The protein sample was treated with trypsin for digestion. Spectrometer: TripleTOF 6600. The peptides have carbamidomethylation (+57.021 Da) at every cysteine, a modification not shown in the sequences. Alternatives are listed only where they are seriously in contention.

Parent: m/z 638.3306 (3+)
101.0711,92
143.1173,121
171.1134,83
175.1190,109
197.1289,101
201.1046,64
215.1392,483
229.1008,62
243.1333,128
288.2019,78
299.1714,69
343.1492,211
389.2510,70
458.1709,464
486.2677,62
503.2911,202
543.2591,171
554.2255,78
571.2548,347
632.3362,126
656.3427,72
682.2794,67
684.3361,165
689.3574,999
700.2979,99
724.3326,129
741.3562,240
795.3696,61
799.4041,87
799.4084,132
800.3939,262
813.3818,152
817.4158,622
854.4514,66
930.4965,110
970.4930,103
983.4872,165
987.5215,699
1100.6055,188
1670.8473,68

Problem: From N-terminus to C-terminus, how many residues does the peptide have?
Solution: 17 residues.

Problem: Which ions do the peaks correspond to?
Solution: 175.1190 -> y1 +R | 288.2019 -> y2 +L | 389.2510 -> y3 +T | 503.2911 -> y4 +N | 632.3362 -> y5 +E | 689.3574 -> y6 +G | 817.4158 -> y7 +Q | 930.4965 -> y8 +L | 987.5215 -> y9 +G | 1100.6055 -> y10 +I | 1670.8473 -> y15 | 243.1333 -> b2 +EI | 700.2979 -> b6 | 813.3818 -> b7 +L | 983.4872 -> b9 +IG | 486.2677 -> y4-NH3 | 799.4041 -> y7-H2O | 800.3939 -> y7-NH3 | 970.4930 -> y9-NH3 | 656.3427 -> y12-NH3++ | 682.2794 -> b6-H2O | 795.3696 -> b7-H2O | 215.1392 -> a2 | 143.1173 -> internal IG-CO | 171.1134 -> internal IG | 201.1046 -> internal PM-CO | 229.1008 -> internal PM | 299.1714 -> internal GLQ | 458.1709 -> internal PMND | 571.2548 -> internal PMNDL | 684.3361 -> internal PMNDLI | 101.0711 -> immonium Q

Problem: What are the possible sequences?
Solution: EIPMNDLIGLQGENTLR [very high, 99%]